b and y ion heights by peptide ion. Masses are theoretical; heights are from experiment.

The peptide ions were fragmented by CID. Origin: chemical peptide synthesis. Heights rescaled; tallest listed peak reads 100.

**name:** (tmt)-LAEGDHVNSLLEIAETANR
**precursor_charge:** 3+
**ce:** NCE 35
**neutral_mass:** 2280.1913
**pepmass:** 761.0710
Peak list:
231.127:2 "y4^2"
289.162:6 "y2"
295.648:2 "y5^2"
343.254:11 "b1"
360.199:8 "y3"
387.709:2 "y7^2"
414.291:5 "b2"
426.724:49 "b6^2"
452.230:1 "y8^2"
461.247:31 "y4"
476.258:21 "b7^2"
533.280:45 "b8^2"
543.334:12 "b3"
565.314:1 "y10^2"
576.796:29 "b9^2"
590.289:36 "y5"
600.355:6 "b4"
608.830:2 "y11^2"
633.338:38 "b10^2"
661.326:67 "y6"
665.852:5 "y12^2"
689.880:100 "b11^2"
715.382:24 "b5"
754.401:12 "b12^2"
774.410:51 "y7"
783.915:9 "y14^2"
810.943:62 "b13^2"
841.429:9 "y15^2"
846.462:25 "b14^2"
852.441:21 "b6"
869.940:8 "y16^2"
903.453:51 "y8"
910.983:38 "b15^2"
951.510:6 "b7"
961.507:19 "b16^2"
969.979:9 "y18^2"
1016.537:48 "y9"
1054.047:11 "b18^2"
1065.553:10 "b8"
1129.621:9 "y10"
1152.585:1 "b9"
1216.653:11 "y11"
1330.696:15 "y12"
1378.753:2 "b11"
1429.765:1 "y13"

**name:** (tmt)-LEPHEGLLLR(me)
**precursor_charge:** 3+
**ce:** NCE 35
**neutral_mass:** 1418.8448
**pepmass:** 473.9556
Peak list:
189.135:5 "y1"
302.219:7 "y2"
343.254:50 "b1"
353.708:49 "b4^2"
415.303:15 "y3"
418.229:53 "b5^2"
426.259:68 "y7^2"
446.740:20 "b6^2"
503.282:10 "b7^2"
528.387:8 "y4"
559.824:7 "b8^2"
569.350:15 "b3"
585.408:77 "y5"
616.366:3 "b9^2"
706.409:5 "b4"
714.451:100 "y6"
851.510:4 "y7"

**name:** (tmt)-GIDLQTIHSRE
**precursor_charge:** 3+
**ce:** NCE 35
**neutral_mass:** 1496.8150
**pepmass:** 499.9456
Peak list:
264.630:22 "y4^2"
287.192:2 "b1"
304.162:3 "y2"
321.172:9 "y5^2"
371.696:25 "y6^2"
391.194:33 "y3"
400.276:11 "b2"
435.725:6 "y7^2"
492.267:29 "y8^2"
515.303:100 "b3"
528.253:98 "y4"
554.322:17 "b8^2"
597.838:7 "b9^2"
606.323:3 "y10^2"
628.387:46 "b4"
641.337:31 "y5"
675.888:3 "b10^2"
742.384:70 "y6"
756.445:23 "b5"
857.493:19 "b6"
870.443:2 "y7"
970.577:9 "b7"

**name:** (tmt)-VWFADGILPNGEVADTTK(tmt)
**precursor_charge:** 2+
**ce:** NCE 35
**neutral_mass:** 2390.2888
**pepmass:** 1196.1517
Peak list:
376.276:4 "y1"
477.323:4 "y2"
515.318:12 "b2"
578.371:31 "y3"
662.386:14 "b3"
693.398:9 "y4"
733.423:13 "b4"
764.435:10 "y5"
848.450:93 "b5"
863.504:10 "y6"
905.472:25 "b6"
992.546:3 "y7"
1018.556:59 "b7"
1032.036:2 "y17^2"
1049.568:9 "y8"
1131.640:73 "b8"
1163.611:5 "y9"
1260.663:100 "y10"
1342.736:3 "b10"
1373.747:41 "y11"
1399.757:1 "b11"
1486.831:4 "y12"
1528.800:5 "b12"
1543.853:63 "y13"
1627.868:3 "b13"
1658.880:10 "y14"
1698.905:3 "b14"
1729.917:8 "y15"
1813.932:11 "b15"
1876.985:4 "y16"
1914.980:1 "b16"

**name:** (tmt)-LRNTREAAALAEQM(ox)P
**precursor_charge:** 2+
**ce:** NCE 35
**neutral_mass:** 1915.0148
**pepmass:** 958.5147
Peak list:
763.436:100 "b12^2"
827.465:29 "b13^2"
870.547:29 "b5"
900.983:43 "b14^2"
917.440:100 "y9"

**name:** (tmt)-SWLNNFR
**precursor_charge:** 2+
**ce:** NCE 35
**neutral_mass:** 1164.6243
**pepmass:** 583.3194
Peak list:
175.119:15 "y1"
317.202:28 "b1"
322.187:12 "y2"
332.182:1 "y5^2"
436.230:8 "y3"
503.282:51 "b2"
550.273:28 "y4"
616.366:67 "b3"
663.357:38 "y5"
730.409:67 "b4"
844.451:100 "b5"
849.437:59 "y6"
991.520:52 "b6"

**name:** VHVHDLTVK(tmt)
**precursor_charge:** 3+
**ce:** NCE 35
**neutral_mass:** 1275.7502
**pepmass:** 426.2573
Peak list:
237.135:10 "b2"
238.176:9 "y2^2"
288.700:13 "y3^2"
294.648:20 "b5^2"
336.203:4 "b3"
345.242:6 "y4^2"
351.190:70 "b6^2"
376.276:100 "y1"
401.714:86 "b7^2"
451.248:36 "b8^2"
471.285:13 "y6^2"
473.262:7 "b4"
475.344:56 "y2"
520.819:33 "y7^2"
576.392:44 "y3"
588.289:14 "b5"
589.348:7 "y8^2"
701.373:9 "b6"
802.421:6 "b7"

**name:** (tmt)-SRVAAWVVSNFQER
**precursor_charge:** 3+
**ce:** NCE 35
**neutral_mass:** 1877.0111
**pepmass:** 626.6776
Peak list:
237.155:4 "b2^2"
286.690:4 "b3^2"
304.162:4 "y2"
317.202:3 "b1"
322.208:3 "b4^2"
357.727:11 "b5^2"
432.220:9 "y3"
440.220:3 "y7^2"
450.766:59 "b6^2"
473.303:23 "b2"
489.754:4 "y8^2"
500.301:96 "b7^2"
549.835:79 "b8^2"
572.372:6 "b3"
579.289:33 "y4"
582.793:13 "y9^2"
593.351:34 "b9^2"
618.312:10 "y10^2"
643.409:7 "b4"
650.372:44 "b10^2"
693.331:30 "y5"
703.365:17 "y12^2"
714.446:13 "b5"
723.906:19 "b11^2"
780.363:100 "y6"
781.415:37 "y13^2"
787.936:34 "b12^2"
852.457:67 "b13^2"
879.432:74 "y7"
900.525:23 "b6"
978.500:17 "y8"
999.594:23 "b7"
1098.662:6 "b8"
1164.580:4 "y9"
1235.617:1 "y10"
1299.737:1 "b10"
1405.722:1 "y12"